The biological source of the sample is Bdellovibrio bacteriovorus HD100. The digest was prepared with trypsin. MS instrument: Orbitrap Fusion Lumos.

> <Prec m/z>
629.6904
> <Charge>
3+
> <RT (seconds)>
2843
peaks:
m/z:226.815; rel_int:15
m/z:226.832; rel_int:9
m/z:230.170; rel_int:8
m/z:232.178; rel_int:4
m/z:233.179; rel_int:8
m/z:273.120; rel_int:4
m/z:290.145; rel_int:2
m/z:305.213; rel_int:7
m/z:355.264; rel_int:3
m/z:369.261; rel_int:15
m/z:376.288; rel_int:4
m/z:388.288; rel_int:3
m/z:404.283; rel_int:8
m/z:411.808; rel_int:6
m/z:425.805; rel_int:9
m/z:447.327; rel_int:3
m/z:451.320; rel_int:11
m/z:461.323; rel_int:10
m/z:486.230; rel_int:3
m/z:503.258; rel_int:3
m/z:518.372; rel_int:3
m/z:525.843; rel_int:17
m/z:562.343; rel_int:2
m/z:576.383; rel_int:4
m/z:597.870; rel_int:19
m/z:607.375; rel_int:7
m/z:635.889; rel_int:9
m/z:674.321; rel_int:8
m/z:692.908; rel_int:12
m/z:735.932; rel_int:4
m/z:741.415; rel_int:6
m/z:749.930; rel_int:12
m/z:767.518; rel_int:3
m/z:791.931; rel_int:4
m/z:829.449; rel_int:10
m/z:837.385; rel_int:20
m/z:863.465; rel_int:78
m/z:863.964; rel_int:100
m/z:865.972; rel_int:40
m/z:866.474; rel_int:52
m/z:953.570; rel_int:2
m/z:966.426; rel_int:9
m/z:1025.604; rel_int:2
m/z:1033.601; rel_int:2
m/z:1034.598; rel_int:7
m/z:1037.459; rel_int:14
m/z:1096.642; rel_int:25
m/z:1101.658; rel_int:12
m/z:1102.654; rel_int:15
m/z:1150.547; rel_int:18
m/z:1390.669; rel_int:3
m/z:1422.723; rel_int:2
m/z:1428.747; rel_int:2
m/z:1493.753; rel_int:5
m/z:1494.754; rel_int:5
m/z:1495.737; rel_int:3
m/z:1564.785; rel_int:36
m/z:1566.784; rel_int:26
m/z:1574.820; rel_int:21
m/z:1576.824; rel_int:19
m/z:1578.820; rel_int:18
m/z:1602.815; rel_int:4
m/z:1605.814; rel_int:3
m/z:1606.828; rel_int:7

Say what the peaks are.
* 290.145 = y2 +DR
* 503.258 = y4 +NV
* 674.321 = y6 +GN
* 837.385 = y7 +Y
* 966.426 = y8 +E
* 1037.459 = y9 +A
* 1150.547 = y10 +L
* 369.261 = b1^2 +[TMTpro]-K[TMTpro]
* 425.805 = b2^2 +L
* 461.323 = b3^2 +A
* 525.843 = b4^2 +E
* 607.375 = b5^2 +Y
* 635.889 = b6^2 +G
* 692.908 = b7^2 +N
* 749.930 = b8^2 +N
* 273.120 = y2-NH3
* 486.230 = y4-NH3
* 741.415 = b8-NH3^2
* 305.213 = intact tag

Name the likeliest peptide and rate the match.
[TMTpro]-K[TMTpro]LAEYGNNVDR
Match confidence: very strong, 99%

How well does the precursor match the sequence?
A theoretical m/z of 629.6908 puts the error at -0.7 ppm.

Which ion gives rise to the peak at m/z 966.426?
The peak at m/z 966.426 belongs to y8, i.e. the last 8 residues (EYGNNVDR), charge 1+.

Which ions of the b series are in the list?
b1, b2, b3, b4, b5, b6, b7 and b8.